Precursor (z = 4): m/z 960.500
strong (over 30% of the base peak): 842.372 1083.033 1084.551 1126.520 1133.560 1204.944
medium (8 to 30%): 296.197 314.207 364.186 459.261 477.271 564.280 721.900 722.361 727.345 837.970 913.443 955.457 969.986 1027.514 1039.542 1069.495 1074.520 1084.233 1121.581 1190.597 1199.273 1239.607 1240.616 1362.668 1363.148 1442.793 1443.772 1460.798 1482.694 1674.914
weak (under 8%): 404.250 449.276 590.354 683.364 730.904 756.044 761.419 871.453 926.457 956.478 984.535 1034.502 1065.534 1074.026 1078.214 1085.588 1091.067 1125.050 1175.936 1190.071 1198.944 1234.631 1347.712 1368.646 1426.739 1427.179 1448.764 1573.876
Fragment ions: b3-H2O (296.197), b3 (314.207), int ISY (364.186), y4 (404.250), a4 (449.276), b4-H2O (459.261), b4 (477.271), y5 (564.280), b5 (590.354), b13-H2O^2 (721.900), y19^3 (722.361), y6 (727.345), b13^2 (730.904), y20^3 (756.044), b15^2 (837.970), y7 (842.372), y16^2 (913.443), y8 (955.457), y17^2 (969.986), y18^2 (1034.502), y9 (1069.495), y19-H2O^2 (1074.026), y19-NH3^2 (1074.520), y19^2 (1083.033), y30^3 (1121.581), y20-NH3^2 (1125.050), y10 (1126.520), y20^2 (1133.560), y31^3 (1175.936), y32^3 (1204.944), y11 (1239.607), y22^2 (1240.616), y24^2 (1362.668), y12 (1368.646), b13-NH3 (1443.772), b13 (1460.798), y13 (1482.694), b14 (1573.876), b15 (1674.914)
Matches:
* LISYIGLNLKDETITPELTNKNEIGNIDYC[Carbamidomethyl]GVTK (99%)
Mods: carbamidomethylation on C30; Elemental formula: C169H276N42O57S; Calculated monoisotopic mass: 3837.9710 Da; Share of listed intensity explained: 73%; Protein match: Uncharacterized protein (PSYICH_LOCUS14928, A0A9P0GMS7); Location: 1364-1397; Species: Psylliodes chrysocephalus; Neutral mass: 3837.971 Da; Order taken from the database: G6-K10, D11-E12, T19-K21, G31-K34

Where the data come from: The specimen is from Psylliodes chrysocephalus. The protease used was trypsin. Mass spectrometer: Q Exactive. Fragmentation method: HCD.